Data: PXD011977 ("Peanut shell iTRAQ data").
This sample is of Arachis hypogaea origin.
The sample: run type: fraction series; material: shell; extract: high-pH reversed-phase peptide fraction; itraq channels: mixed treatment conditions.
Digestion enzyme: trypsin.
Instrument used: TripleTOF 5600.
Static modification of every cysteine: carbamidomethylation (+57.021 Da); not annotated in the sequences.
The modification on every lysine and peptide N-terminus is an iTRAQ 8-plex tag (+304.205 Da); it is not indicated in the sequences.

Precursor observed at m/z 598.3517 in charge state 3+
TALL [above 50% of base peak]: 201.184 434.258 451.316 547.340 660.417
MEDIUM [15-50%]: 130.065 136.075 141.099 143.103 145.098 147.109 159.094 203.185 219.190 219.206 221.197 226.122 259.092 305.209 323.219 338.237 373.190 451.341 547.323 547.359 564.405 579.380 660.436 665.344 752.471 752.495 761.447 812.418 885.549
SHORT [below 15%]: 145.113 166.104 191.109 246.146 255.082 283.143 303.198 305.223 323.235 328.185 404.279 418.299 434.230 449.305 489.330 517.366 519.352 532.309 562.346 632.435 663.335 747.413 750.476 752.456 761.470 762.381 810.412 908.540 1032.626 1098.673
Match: EIIPQFYFK (95%)
Elemental formula: C74[13C]14H133N17[15N]2O20 | Calculated mass: 1792.0385 Da | Mass error: -2.9 ppm | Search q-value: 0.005
Assigned peaks: 136.075 = immonium Y, 373.190 = internal-PQF, 434.258 = b1, 451.316 = y1, 519.352 = a2, 547.340 = b2, 632.435 = a3, 660.417 = b3, 761.447 = y3, 885.549 = b5